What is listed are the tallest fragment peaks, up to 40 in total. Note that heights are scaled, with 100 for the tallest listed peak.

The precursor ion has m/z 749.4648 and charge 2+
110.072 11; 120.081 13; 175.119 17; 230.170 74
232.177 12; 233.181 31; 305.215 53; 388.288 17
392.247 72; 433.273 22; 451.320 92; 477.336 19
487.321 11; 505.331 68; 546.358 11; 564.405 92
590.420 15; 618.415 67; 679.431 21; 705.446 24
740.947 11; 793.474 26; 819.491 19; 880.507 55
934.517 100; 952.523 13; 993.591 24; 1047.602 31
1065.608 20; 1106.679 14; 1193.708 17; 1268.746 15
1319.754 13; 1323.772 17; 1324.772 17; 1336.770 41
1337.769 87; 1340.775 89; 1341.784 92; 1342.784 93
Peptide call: (tmtpro)-SLLSNDLK(tmtpro)
Certainty: 99%
Modifications: a TMTpro tag on the N-terminus and a TMTpro tag on K8 | Formula: C54[13C]14H118N12[15N]4O20 | Intensity explained: 53% | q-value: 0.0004
Peak annotations: 305.215 (whole tag), 392.247 (b1), 451.320 (y1), 477.336 (a2), 487.321 (b2-H2O), 505.331 (b2), 564.405 (y2), 590.420 (a3), 618.415 (b3), 679.431 (y3), 705.446 (b4), 740.947 (parent-NH3^2+), 793.474 (y4), 819.491 (b5), 880.507 (y5), 934.517 (b6), 993.591 (y6), 1047.602 (b7), 1106.679 (y7)

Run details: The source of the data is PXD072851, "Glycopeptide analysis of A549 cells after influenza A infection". Protein cleavage by trypsin. The experiment used HCD for fragmentation.